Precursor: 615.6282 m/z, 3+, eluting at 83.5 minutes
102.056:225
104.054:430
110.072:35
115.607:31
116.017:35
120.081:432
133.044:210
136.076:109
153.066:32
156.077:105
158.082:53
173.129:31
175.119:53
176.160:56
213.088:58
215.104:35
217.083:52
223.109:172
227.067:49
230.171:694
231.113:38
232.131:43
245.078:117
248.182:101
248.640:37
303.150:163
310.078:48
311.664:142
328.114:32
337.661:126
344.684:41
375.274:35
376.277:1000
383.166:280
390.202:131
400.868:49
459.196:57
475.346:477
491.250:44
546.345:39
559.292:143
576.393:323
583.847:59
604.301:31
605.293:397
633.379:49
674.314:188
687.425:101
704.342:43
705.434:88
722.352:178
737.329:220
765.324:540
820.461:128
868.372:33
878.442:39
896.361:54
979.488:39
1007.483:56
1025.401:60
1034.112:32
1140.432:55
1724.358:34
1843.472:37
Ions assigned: 376.277 [y1 +K(+229.16)], 475.346 [y2 +V], 576.393 [y3 +T], 705.434 [y4 +E], 820.461 [y5 +D], 390.202 [b1 +(+229.16)-C(+57.02)], 491.250 [b2 +T], 605.293 [b3 +N], 765.324 [b4 +C(+57.02)], 896.361 [b5 +M], 1025.401 [b6 +E], 1140.432 [b7 +D], 687.425 [y4-H2O], 737.329 [a4], 868.372 [a5], 217.083 [int. ED-CO], 227.067 [int. ED-H2O], 245.078 [int. ED], 102.056 [imm. E], 104.054 [imm. M], 133.044 [imm. C(cam)], 230.171 [cleaved tag]
Possible identities: {"(+229.16)-C(+57.02)TNC(+57.02)MEDETVK(+229.16)": "99%"}
Molecular formula: C68[13C]8H127N17[15N]2O27S3; Error: +5.8 ppm; Bond coverage: 10 of 10; Organism: Mus musculus; Residues whose order the peaks leave open: none

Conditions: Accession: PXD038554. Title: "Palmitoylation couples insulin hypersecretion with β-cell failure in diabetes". Sample from Mus musculus. Islet lysates blocked with MMTS, palmitoylated proteins captured on thiopropyl-sepharose with hydroxylamine cleavage (acyl-RAC), trypsin digested, TMT10plex labelled, nano-LC-MS/MS on Q Exactive HF. Sample details: material: pancreatic islets; extract: acyl-RAC palmitoylated protein enrichment. enzyme=trypsin. The instrument in this experiment was Q Exactive HF.